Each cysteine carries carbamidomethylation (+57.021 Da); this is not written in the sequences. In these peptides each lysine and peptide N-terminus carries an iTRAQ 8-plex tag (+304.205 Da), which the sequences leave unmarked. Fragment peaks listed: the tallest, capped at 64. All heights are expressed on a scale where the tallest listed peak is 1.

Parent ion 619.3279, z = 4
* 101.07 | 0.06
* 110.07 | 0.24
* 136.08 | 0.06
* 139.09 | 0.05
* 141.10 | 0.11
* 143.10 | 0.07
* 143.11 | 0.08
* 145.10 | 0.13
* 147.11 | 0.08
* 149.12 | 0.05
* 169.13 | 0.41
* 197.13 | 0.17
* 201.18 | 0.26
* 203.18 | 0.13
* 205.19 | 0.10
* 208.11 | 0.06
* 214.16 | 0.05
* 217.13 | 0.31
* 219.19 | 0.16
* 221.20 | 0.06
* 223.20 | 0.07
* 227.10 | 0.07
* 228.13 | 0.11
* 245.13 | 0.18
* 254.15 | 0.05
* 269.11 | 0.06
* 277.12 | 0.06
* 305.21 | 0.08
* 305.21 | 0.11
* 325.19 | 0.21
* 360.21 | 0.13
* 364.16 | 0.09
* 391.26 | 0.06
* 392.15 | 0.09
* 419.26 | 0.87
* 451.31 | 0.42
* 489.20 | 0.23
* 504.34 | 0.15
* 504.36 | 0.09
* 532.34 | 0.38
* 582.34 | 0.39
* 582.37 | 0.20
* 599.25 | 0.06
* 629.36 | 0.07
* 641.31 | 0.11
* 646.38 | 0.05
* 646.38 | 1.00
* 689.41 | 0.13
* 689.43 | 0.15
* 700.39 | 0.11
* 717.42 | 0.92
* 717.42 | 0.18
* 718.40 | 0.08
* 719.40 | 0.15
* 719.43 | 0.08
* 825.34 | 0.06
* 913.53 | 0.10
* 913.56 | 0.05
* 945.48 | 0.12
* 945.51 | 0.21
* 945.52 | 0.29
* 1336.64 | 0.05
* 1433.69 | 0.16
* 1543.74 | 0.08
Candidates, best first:
- NLNAPVQPFEDPEHMK (secure)
Modified residues: only the fixed ones
Elemental formula: C96[13C]14H172N28[15N]2O32S
Calculated mass: 2473.2885 Da
Share of listed intensity explained: 46%
Bond coverage: 10 of 15
Neutral mass: 2473.282 Da
Annotated peaks:
* 101.07 | 0.06 <imm. Q>
* 110.07 | 0.24 <imm. H>
* 136.08 | 0.06 <unknown>
* 139.09 | 0.05 <unknown>
* 141.10 | 0.11 <unknown>
* 143.10 | 0.07 <unknown>
* 143.11 | 0.08 <unknown>
* 145.10 | 0.13 <unknown>
* 147.11 | 0.08 <unknown>
* 149.12 | 0.05 <unknown>
* 169.13 | 0.41 <unknown>
* 197.13 | 0.17 <unknown>
* 201.18 | 0.26 <unknown>
* 203.18 | 0.13 <unknown>
* 205.19 | 0.10 <unknown>
* 208.11 | 0.06 <unknown>
* 214.16 | 0.05 <unknown>
* 217.13 | 0.31 <unknown>
* 219.19 | 0.16 <unknown>
* 221.20 | 0.06 <unknown>
* 223.20 | 0.07 <unknown>
* 227.10 | 0.07 <unknown>
* 228.13 | 0.11 <unknown>
* 245.13 | 0.18 <unknown>
* 254.15 | 0.05 <unknown>
* 269.11 | 0.06 <unknown>
* 277.12 | 0.06 <unknown>
* 305.21 | 0.08 <whole tag>
* 305.21 | 0.11 <unknown>
* 325.19 | 0.21 <internal PVQ>
* 360.21 | 0.13 <y3^2+>
* 364.16 | 0.09 <internal PEH>
* 391.26 | 0.06 <a1>
* 392.15 | 0.09 <unknown>
* 419.26 | 0.87 <b1>
* 451.31 | 0.42 <y1>
* 489.20 | 0.23 <internal PFED>
* 504.34 | 0.15 <a2>
* 504.36 | 0.09 <unknown>
* 532.34 | 0.38 <b2>
* 582.34 | 0.39 <unknown>
* 582.37 | 0.20 <unknown>
* 599.25 | 0.06 <unknown>
* 629.36 | 0.07 <b3-NH3>
* 641.31 | 0.11 <unknown>
* 646.38 | 0.05 <unknown>
* 646.38 | 1.00 <b3>
* 689.41 | 0.13 <unknown>
* 689.43 | 0.15 <unknown>
* 700.39 | 0.11 <b4-NH3>
* 717.42 | 0.92 <unknown>
* 717.42 | 0.18 <b4>
* 718.40 | 0.08 <unknown>
* 719.40 | 0.15 <y3>
* 719.43 | 0.08 <unknown>
* 825.34 | 0.06 <unknown>
* 913.53 | 0.10 <b6>
* 913.56 | 0.05 <unknown>
* 945.48 | 0.12 <unknown>
* 945.51 | 0.21 <y5>
* 945.52 | 0.29 <unknown>
* 1336.64 | 0.05 <y8>
* 1433.69 | 0.16 <y9>
* 1543.74 | 0.08 <y10-H2O>

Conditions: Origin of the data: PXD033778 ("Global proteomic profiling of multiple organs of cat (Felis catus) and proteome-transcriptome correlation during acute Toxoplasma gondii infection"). The sample was obtained from Felis catus. Experimental condition: time: 7 days post-infection. The enzyme used for digestion was trypsin. MS used: TripleTOF 5600.